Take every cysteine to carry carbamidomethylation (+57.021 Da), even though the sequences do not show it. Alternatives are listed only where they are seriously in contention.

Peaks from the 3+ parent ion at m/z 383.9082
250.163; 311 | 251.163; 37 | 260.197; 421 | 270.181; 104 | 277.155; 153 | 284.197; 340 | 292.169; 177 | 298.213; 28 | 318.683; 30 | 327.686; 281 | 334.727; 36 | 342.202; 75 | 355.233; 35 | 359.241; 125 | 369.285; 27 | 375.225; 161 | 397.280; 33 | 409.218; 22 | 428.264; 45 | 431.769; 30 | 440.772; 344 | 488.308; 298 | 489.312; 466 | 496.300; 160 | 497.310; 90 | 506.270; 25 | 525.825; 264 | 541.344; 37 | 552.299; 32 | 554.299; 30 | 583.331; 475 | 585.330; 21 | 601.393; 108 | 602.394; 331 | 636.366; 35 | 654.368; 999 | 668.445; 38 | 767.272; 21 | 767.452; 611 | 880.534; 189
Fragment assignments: {"270.181": "b3+", "284.197": "int GLL", "292.169": "y5++", "298.213": "int LLA", "318.683": "y6-H2O++", "327.686": "y6++", "359.241": "y3+", "375.225": "y7-H2O++", "397.280": "int GLLL", "409.218": "int LASH", "431.769": "y8-H2O++", "440.772": "y8++", "488.308": "b10++", "496.300": "y4+", "497.310": "y9++", "525.825": "y10++", "583.331": "y5+", "654.368": "y6+", "767.452": "y7+", "880.534": "y8+"}
Proposed sequence: VGLLLASHLAR, probability 0.99
Elemental formula: C52H92N16O13
Calculated mass: 1148.7030 Da
Precursor mass error: -0.2 ppm
Cleavages seen: 9 of 10
Source protein: Polyketide synthase type I (MXAN_3619, Q1D6B7)
Protein's organism: Myxococcus xanthus
Observed mass: 1148.703 Da
Order taken from the database: L9-A10

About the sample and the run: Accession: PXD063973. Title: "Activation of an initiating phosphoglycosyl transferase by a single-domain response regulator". Taxonomy: Myxococcus xanthus DK 1622. Experimental condition: strain: DK1622 background; material: cells. Cleavage enzyme: trypsin. Acquisition details: instrument Orbitrap Exploris 480, fragmentation HCD.